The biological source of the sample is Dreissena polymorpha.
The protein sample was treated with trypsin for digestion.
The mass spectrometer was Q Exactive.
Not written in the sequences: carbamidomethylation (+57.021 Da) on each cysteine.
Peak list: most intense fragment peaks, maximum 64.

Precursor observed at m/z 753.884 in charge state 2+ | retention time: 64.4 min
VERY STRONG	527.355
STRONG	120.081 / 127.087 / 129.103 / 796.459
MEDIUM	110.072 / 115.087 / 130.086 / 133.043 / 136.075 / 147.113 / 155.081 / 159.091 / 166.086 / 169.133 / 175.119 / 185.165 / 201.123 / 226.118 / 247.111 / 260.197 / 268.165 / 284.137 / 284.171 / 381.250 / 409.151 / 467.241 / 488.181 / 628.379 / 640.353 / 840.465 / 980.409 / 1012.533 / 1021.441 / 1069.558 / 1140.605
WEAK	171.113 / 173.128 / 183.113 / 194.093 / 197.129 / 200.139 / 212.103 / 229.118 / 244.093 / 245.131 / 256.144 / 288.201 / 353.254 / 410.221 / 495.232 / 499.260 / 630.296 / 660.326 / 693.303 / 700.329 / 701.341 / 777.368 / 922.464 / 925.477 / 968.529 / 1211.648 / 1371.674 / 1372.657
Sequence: GPGPWSEPGDPGLLK
Match probability: 99%
Modified residues: none
Calculated mass: 1505.7514 Da
From protein: Uncharacterized protein (DPMN_084432, A0A9D3YB05)
Position in protein: 121-135
Taxon: Dreissena polymorpha
Precursor neutral mass: 1505.753 Da
Order not fixed by the main ion series: G1-P2, P4-W5, S6-E7, P8-D10, P11-L13
Ion assignments: 127.087 -> a2+; 129.103 -> y1-H2O+; 130.086 -> y1-NH3+; 147.113 -> y1+; 155.081 -> b2+; 159.091 -> imm W; 194.093 -> b3-H2O+; 212.103 -> b3+; 260.197 -> y2+; 268.165 -> PGL internal; 381.250 -> PGLL internal; 467.241 -> a5+; 495.232 -> b5+; 527.355 -> y5+; 693.303 -> b7-H2O+; 796.459 -> y8+; 980.409 -> b10+; 1012.533 -> y10+
Apparently also in the isolation window: VM(+15.99)SAQNELCAATQSLSQHLR/3 at m/z 754.03, with 175.119 -> y1+; 247.111 -> b2+; 288.201 -> y2+; 640.353 -> y5+; 840.465 -> y7+; 968.529 -> y8+; 1140.605 -> y10+; 1211.648 -> y11+; 1371.674 -> y12+